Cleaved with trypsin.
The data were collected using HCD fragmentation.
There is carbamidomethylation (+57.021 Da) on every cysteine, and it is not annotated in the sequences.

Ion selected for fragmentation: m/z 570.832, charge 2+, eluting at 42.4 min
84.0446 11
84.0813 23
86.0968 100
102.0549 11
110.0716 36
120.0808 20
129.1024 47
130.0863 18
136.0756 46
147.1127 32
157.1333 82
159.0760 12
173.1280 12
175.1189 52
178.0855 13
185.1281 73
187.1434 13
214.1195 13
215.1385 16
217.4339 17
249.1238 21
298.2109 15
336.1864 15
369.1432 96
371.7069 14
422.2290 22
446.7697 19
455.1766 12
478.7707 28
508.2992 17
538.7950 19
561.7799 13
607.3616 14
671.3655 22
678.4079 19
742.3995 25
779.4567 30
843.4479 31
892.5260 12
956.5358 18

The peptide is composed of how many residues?
The peptide is 10 residues long.

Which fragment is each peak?
86.0968,immonium L/I
110.0716,immonium H
157.1333,a(2)
175.1189,y(1)
185.1281,b(2)
187.1434,internal LT-CO
215.1385,internal LT
298.2109,b(3)
336.1864,y(5)²⁺
371.7069,y(6)²⁺
422.2290,y(7)²⁺
446.7697,y(8)-CH4SO²⁺
478.7707,y(8)²⁺
508.2992,y(4)-CH4SO
671.3655,y(5)
678.4079,y(6)-CH4SO
742.3995,y(6)
779.4567,y(7)-CH4SO
843.4479,y(7)
956.5358,y(8)

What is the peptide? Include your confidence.
AILTAVHM[Oxidation]IR (confidence 0.98)

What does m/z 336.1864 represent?
Ion: y(5)²⁺. m/z: 336.1864. Corresponds to the last 5 residues (VHMIR), charge 2+.